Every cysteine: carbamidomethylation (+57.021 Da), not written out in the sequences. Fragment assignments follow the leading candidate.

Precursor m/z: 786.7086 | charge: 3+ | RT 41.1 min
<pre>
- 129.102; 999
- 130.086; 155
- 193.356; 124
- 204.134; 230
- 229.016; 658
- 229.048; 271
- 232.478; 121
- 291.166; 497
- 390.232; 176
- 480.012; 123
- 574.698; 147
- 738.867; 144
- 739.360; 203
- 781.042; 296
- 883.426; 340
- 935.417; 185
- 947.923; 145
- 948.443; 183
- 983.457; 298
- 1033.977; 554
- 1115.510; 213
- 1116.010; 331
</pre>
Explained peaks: y2 +GK at 204.134, y3 +S at 291.166, y4 +V at 390.232, y13^2 at 738.867, y16^2 +SSD at 883.426, y17^2 +E at 947.923, y18^2 +A at 983.457, y19^2 +T at 1033.977, y20^2 +Y at 1115.510, b16^2 at 935.417, y1-H2O at 129.102, y1-NH3 at 130.086, precursor-NH3^3 at 781.042, y20^2 iso1 at 1116.010
Best hit: KYTAESSDTLCPRCAEVVSGK
Match probability: 99%
Next best: nothing close
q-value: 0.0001
Protein's organism: Homo sapiens

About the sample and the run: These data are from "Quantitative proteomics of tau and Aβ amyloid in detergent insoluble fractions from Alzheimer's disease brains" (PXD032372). Derived from Homo sapiens. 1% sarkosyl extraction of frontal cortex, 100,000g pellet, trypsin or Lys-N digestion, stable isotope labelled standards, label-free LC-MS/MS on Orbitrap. Recorded for this sample: material: frontal cortex; clinical group: Alzheimer's disease. Cleavage enzyme: Lys-N. Instrument: Orbitrap Eclipse; fragmentation: HCD.